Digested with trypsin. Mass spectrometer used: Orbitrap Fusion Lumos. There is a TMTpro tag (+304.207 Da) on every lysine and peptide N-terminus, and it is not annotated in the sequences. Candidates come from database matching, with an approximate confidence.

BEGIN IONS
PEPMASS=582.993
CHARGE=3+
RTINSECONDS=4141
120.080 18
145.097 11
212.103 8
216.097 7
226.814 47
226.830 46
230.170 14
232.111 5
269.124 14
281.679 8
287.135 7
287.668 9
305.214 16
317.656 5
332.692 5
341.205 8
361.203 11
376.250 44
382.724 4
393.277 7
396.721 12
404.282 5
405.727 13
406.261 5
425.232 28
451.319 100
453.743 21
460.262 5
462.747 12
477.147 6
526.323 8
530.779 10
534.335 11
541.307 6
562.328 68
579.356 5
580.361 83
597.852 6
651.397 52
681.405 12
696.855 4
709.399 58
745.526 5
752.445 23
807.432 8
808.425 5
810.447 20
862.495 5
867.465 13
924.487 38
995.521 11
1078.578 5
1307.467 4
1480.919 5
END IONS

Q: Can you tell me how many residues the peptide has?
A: The peptide has 11 residues.

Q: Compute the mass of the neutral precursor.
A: 1745.957 Da, obtained as 3 × (m/z − 1.00728).

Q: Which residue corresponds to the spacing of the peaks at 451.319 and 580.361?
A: Measured gap 129.042 versus residue mass 129.043: a match to glutamate (E).

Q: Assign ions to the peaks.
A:
m/z 451.319: y1
m/z 580.361: y2
m/z 651.397: y3
m/z 752.445: y4
m/z 376.250: b1
m/z 562.328: b2
m/z 709.399: b3
m/z 810.447: b4
m/z 867.465: b5
m/z 924.487: b6
m/z 995.521: b7
m/z 281.679: y2-H2O²⁺
m/z 862.495: y6-H2O
m/z 460.262: y7-H2O²⁺
m/z 534.335: a2
m/z 681.405: a3
m/z 216.097: TGG internal
m/z 287.135: TGGA internal
m/z 120.080: immonium F
m/z 305.214: tag ion

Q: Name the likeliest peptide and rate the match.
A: AWFTGGATAEK
How sure: very strong, 99%
Could also be: nothing close

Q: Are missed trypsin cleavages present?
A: No.